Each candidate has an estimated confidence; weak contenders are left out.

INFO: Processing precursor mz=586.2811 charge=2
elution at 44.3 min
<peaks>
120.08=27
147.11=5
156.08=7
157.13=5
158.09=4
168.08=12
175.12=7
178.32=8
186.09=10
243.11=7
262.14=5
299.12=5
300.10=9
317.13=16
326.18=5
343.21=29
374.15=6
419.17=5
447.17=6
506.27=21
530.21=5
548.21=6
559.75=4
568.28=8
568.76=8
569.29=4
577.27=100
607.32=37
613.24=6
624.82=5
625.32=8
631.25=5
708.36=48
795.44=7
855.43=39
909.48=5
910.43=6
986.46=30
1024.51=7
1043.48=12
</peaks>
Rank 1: QGMFTTYPAR
P(correct): 99%
Other possibilities: nothing close
Modifications: none | Calculated monoisotopic mass: 1170.5492 Da | Precursor mass error: -1.3 ppm | Share of listed intensity explained: 77% | Bond coverage: 8 of 9
Annotation: prec-H2O 2+ (577.27); y6 (708.36); y7 (855.43); y5 (607.32); y8 (986.46); y3 (343.21); imm(F) (120.08); y4 (506.27); b3 (317.13); y9 (1043.48); b2-H2O (168.08); b2 (186.09); b3-NH3 (300.10); y1 (175.12); b5-NH3 (548.21); b4-NH3 (447.17); b3-H2O (299.12); y3-NH3 (326.18); a2 (158.09)

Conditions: Organisms in this study: Yarrowia lipolytica and Rhodotorula toruloides. Enzyme: trypsin. Method used for fragmentation: HCD.